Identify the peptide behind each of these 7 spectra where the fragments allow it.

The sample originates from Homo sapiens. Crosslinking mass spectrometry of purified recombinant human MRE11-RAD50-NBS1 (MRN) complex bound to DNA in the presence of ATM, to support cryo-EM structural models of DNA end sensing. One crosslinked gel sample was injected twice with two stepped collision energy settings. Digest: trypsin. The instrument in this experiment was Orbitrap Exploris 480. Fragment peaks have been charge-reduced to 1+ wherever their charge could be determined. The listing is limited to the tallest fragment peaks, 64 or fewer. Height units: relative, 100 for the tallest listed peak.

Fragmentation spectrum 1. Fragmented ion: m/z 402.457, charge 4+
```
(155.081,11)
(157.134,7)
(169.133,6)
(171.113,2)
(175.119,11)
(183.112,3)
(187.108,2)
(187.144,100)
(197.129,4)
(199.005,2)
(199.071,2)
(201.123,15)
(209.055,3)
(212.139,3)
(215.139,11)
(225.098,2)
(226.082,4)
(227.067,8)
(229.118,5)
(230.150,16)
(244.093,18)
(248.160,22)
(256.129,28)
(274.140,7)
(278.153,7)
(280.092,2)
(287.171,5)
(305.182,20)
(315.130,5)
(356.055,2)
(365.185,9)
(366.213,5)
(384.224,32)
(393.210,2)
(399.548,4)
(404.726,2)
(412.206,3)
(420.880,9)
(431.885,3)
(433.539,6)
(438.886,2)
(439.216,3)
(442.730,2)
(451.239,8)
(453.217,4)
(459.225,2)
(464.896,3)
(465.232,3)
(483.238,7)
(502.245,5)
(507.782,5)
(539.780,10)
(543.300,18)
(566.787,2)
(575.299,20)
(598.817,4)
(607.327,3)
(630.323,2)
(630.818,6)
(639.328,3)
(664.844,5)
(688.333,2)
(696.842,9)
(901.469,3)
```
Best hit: TLDQAIMK[Carbamidomethyl]FHSMK, 45%; else TLDQAIM[Carbamidomethyl]KFHSMK, 25%
Positional isomers that this scan does not fully resolve.
Peak labels, assuming the first:
* 187.144 = a2
* 575.299 = y9(2+)
* 215.139 = b2
* 539.780 = y8(2+)
* 365.185 = y3
* 696.842 = y11(2+)
* 483.238 = y7(2+)
* 278.153 = y2
* 630.818 = y10-NH3(2+)
* 502.245 = y4
* 315.130 = int(DQA)
* 197.129 = b2-H2O
* 465.232 = y11(3+) 13C
* 464.896 = y11(3+)
* 639.328 = y10(2+)
* 566.787 = y9-NH3(2+)
* 630.323 = y10-H2O(2+)
* 688.333 = y11-NH3(2+)

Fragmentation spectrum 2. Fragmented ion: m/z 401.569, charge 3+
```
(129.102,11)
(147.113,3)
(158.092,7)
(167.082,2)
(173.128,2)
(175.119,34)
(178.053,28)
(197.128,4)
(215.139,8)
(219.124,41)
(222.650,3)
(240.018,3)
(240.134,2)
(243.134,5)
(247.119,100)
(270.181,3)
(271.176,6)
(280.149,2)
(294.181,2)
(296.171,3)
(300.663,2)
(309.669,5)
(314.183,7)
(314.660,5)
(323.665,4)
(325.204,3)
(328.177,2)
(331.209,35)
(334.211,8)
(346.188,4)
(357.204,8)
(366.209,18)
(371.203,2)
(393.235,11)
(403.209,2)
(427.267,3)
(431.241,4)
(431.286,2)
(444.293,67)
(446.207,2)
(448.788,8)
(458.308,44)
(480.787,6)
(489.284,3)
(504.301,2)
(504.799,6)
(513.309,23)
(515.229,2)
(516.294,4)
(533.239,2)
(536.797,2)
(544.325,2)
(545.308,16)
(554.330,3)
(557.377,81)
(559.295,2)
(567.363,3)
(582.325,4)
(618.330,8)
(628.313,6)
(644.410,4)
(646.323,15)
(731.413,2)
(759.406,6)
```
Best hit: IEKM[Carbamidomethyl]SILGVR, 40%; else IEK[Carbamidomethyl]MSILGVR, 35%
Positional isomers that this scan does not fully resolve.
Peak labels, assuming the first:
* 557.377 = y5
* 444.293 = y4
* 331.209 = y3
* 175.119 = y1
* 545.308 = y9(2+)
* 646.323 = b5
* 618.330 = a5
* 215.139 = a2
* 158.092 = y1-NH3
* 314.183 = y3-NH3
* 480.787 = y8(2+)
* 759.406 = b6
* 628.313 = b5-H2O
* 314.660 = b5-H2O(2+)
* 243.134 = b2
* 644.410 = y6
* 323.665 = b5(2+)
* 427.267 = y4-NH3
* 270.181 = int(LGV)
* 222.650 = y4(2+)
* 280.149 = b4(2+)
* 731.413 = a6
* 446.207 = int(EKM[Carbamidomethyl])
* 536.797 = y9-NH3(2+)
* 559.295 = b4
* 371.203 = b6-H2O(2+)
* 533.239 = int(EKM[Carbamidomethyl]S)

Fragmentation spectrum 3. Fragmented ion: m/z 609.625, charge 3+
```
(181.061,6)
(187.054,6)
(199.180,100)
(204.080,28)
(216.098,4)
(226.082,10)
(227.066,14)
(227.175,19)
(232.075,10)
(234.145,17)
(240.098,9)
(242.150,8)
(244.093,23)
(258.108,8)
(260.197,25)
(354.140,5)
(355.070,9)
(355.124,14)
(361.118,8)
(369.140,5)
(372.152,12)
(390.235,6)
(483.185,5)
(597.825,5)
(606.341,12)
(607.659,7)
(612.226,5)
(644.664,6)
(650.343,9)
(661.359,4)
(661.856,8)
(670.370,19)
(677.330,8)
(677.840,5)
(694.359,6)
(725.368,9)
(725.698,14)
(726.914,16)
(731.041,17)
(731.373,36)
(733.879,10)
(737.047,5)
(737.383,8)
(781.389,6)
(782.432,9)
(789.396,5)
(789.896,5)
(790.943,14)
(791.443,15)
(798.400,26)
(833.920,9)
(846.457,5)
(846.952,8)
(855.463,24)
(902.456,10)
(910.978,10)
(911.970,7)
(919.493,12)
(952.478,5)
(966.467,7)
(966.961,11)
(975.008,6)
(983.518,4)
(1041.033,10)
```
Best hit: C[Carbamidomethyl]AEIDREM[Dioxidation]ISSLGVSK, 40%
Peak labels:
* 204.080 = a2
* 798.400 = y14(2+)
* 234.145 = y2
* 232.075 = b2
* 733.879 = y13(2+)
* 833.920 = y15(2+)
* 725.368 = y13-NH3(2+)
* 677.330 = y12(2+)
* 361.118 = b3
* 390.235 = y4
* 789.896 = y14-H2O(2+) 13C
* 789.396 = y14-H2O(2+)

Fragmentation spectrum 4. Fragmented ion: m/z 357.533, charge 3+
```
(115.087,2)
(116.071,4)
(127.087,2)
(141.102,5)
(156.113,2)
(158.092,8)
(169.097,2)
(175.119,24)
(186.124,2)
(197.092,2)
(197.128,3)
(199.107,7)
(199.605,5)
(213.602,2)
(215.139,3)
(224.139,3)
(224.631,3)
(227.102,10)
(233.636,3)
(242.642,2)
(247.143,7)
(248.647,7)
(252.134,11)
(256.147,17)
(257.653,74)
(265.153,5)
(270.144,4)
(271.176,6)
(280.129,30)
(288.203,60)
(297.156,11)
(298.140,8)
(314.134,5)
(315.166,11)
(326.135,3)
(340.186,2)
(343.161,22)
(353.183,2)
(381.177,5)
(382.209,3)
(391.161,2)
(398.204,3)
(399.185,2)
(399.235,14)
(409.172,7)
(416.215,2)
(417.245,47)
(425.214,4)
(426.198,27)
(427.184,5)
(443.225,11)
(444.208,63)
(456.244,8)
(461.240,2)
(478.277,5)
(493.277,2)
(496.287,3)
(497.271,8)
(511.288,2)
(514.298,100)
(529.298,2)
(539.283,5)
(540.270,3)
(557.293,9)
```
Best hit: [Carbamidomethyl]-EKEIPELR, 45%; else EK[Carbamidomethyl]EIPELR, 30%
Positional isomers that this scan does not fully resolve.
Peak labels, assuming the first:
* 514.298 = y4
* 257.653 = y4(2+)
* 444.208 = b3
* 288.203 = y2
* 417.245 = y3
* 426.198 = b3-H2O
* 175.119 = y1
* 399.235 = y3-H2O
* 297.156 = b2-H2O
* 315.166 = b2
* 227.102 = int(PE)
* 557.293 = b4
* 497.271 = y4-NH3
* 158.092 = y1-NH3
* 298.140 = b2-NH3
* 248.647 = y4-H2O(2+)
* 199.107 = int(PE-CO)
* 271.176 = y2-NH3
* 427.184 = b3-NH3
* 539.283 = b4-H2O
* 270.144 = b4-H2O(2+)
* 496.287 = y4-H2O
* 540.270 = b4-NH3
* 340.186 = int(EIP)
* 529.298 = a4
* 416.215 = a3
* 213.602 = b3-H2O(2+)

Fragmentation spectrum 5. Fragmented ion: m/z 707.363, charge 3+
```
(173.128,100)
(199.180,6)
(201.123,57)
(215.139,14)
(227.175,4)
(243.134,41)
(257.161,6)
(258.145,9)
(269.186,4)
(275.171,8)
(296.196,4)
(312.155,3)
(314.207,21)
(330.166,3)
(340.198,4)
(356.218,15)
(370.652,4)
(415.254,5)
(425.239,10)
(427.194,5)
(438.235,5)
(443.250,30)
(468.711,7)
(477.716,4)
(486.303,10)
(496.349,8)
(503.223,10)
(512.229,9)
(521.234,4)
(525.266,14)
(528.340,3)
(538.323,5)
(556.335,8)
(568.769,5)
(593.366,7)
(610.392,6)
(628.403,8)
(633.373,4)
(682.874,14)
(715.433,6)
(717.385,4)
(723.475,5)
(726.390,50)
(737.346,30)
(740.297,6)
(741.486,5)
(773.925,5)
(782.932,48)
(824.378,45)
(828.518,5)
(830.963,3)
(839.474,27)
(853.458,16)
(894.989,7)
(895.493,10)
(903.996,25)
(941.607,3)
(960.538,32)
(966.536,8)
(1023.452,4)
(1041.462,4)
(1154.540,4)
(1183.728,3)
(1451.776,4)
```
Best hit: S[Formyl]RHSDELTSLLGYFPNKK, 10%; else SRHS[Formyl]DELTSLLGYFPNKK, 10%
Positional isomers that this scan does not fully resolve.
Peak labels, assuming the first:
* 853.458 = y7
* 486.303 = y4
* 512.229 = b9-H2O(2+)
* 966.536 = y8
* 468.711 = b8-H2O(2+)
* 740.297 = b6
* 568.769 = b10-H2O(2+)
* 427.194 = b7(2+)
* 521.234 = b9(2+)
* 370.652 = b6(2+)
* 633.373 = y5
* 477.716 = b8(2+)
* 1154.540 = b10
* 1023.452 = b9-H2O
* 1041.462 = b9

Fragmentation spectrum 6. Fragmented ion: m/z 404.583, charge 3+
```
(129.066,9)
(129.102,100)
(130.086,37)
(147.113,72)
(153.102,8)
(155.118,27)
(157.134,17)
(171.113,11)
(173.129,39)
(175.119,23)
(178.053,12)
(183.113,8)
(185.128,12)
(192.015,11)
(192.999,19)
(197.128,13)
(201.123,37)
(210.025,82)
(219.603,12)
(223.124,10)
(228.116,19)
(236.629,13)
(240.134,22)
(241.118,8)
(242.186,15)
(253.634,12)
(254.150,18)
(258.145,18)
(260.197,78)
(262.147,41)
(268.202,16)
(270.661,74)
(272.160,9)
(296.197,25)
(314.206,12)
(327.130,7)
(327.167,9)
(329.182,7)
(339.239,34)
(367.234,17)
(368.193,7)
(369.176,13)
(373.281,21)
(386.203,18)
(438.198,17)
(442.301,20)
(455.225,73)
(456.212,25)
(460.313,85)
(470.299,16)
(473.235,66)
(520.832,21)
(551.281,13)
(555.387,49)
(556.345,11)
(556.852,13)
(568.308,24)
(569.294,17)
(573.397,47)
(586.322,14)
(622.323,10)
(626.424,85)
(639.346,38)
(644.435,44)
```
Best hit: KEQS[Dehydrated]LALSILK, 75%
Peak labels:
* 129.102 = y1-H2O
* 460.313 = y4
* 626.424 = y6-H2O
* 260.197 = y2
* 455.225 = b4
* 147.113 = y1
* 555.387 = y5-H2O
* 573.397 = y5
* 644.435 = y6
* 173.129 = int(LS-CO)
* 639.346 = b6
* 201.123 = int(LS)
* 130.086 = y1-NH3
* 155.118 = int(S[Dehydrated]L-CO)
* 568.308 = b5
* 240.134 = b2-H2O
* 373.281 = y3
* 442.301 = y4-H2O
* 228.116 = b4(2+)
* 258.145 = b2
* 254.150 = int(S[Dehydrated]LA)
* 386.203 = b3
* 438.198 = b4-NH3
* 367.234 = int(S[Dehydrated]LAL)
* 157.134 = int(LA-CO)
* 242.186 = y2-H2O
* 551.281 = b5-NH3
* 369.176 = b3-NH3
* 314.206 = y6-NH3(2+)
* 219.603 = b4-NH3(2+)
* 185.128 = int(LA)
* 622.323 = b6-NH3
* 272.160 = int(ALS)
* 183.113 = int(S[Dehydrated]L)
* 241.118 = b2-NH3
* 327.130 = int(EQS[Dehydrated])
* 368.193 = b3-H2O

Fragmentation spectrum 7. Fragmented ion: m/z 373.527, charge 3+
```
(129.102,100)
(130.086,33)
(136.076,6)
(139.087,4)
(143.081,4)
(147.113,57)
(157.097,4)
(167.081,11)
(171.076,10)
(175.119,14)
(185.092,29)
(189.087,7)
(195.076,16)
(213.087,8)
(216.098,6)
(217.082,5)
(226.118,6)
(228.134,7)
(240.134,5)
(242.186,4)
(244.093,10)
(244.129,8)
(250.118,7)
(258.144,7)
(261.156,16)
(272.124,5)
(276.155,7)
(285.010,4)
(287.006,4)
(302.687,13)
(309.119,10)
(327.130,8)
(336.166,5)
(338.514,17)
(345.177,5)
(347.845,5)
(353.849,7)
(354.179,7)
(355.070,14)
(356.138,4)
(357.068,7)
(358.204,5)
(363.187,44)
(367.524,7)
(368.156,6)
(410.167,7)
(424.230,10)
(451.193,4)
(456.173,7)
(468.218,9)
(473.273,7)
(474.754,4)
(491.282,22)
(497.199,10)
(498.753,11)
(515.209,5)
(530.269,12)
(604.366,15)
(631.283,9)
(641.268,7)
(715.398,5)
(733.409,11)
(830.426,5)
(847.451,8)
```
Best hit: S[Dehydrated]TTNELKSEK, 40%; else ST[Dehydrated]TNELKSEK, 35%; else STT[Dehydrated]NELKSEK, 10%
Positional isomers that this scan does not fully resolve.
Peak labels, assuming the first:
* 129.102 = y1-H2O
* 147.113 = y1
* 363.187 = y3
* 130.086 = y1-NH3
* 491.282 = y4
* 604.366 = y5
* 302.687 = y5(2+)
* 733.409 = y6
* 244.093 = int(NE)
* 424.230 = y7(2+)
* 497.199 = b5-H2O
* 171.076 = b2
* 244.129 = a3
* 847.451 = y7
* 258.144 = y2-H2O
* 367.524 = p-H2O(3+)
* 276.155 = y2
* 189.087 = int(SE-CO)
* 473.273 = y4-H2O
* 368.156 = b4-H2O
* 216.098 = int(TN)
* 345.177 = y3-H2O
* 515.209 = b5
* 217.082 = int(SE)
* 715.398 = y6-H2O
* 358.204 = y6-H2O(2+)
* 272.124 = b3
* 830.426 = y7-NH3
* 474.754 = y8(2+)
* 143.081 = a2
* 242.186 = int(LK)